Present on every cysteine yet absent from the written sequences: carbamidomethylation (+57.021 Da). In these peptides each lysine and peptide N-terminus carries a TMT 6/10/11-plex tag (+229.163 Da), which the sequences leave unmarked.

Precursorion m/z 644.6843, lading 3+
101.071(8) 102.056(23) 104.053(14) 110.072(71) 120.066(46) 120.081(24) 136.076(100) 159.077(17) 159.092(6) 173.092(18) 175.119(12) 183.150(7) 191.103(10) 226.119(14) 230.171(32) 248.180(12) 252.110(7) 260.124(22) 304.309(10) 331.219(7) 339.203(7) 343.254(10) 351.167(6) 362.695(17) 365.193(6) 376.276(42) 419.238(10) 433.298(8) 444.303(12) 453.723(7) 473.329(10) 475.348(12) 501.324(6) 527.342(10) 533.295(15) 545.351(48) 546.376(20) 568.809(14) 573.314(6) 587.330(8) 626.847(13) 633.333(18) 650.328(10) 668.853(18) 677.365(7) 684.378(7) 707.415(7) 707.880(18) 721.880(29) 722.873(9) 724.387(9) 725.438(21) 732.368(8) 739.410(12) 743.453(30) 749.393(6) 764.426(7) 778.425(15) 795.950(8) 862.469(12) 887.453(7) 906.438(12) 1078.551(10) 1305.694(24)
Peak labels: 102.056 = y1-H2O | 110.072 = H immonium | 120.066 = y1 | 136.076 = Y immonium | 159.077 = internal-SA | 173.092 = y2-H2O | 191.103 = y2 | 230.171 = cleaved tag | 252.110 = internal-NH | 260.124 = y3-H2O | 343.254 = b1 | 365.193 = internal-LNH | 444.303 = b2 | 527.342 = b3-H2O | 545.351 = b3 | 721.880 = b11 2+ | 725.438 = b5-H2O | 743.453 = b5 | 778.425 = b12 2+ | 862.469 = b14-H2O 2+ | 1305.694 = b10
Candidates: {"LTTPTYGDLNHLVSAT": "99%"}
Modifications: only the fixed ones
Calculated mass: 1931.0203 Da
Precursor mass error: +5.6 ppm
Matched intensity: 54%
Bond coverage: 9 of 15
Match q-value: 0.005

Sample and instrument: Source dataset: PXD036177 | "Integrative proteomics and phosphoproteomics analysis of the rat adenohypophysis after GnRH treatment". The sample material stems from Rattus norvegicus. Sample details: material: adenohypophysis; multiplexed conditions: negative control and GnRH (gonadorelin) treated. The enzyme used for digestion was trypsin. Instrument and fragmentation method: Q Exactive HF, HCD.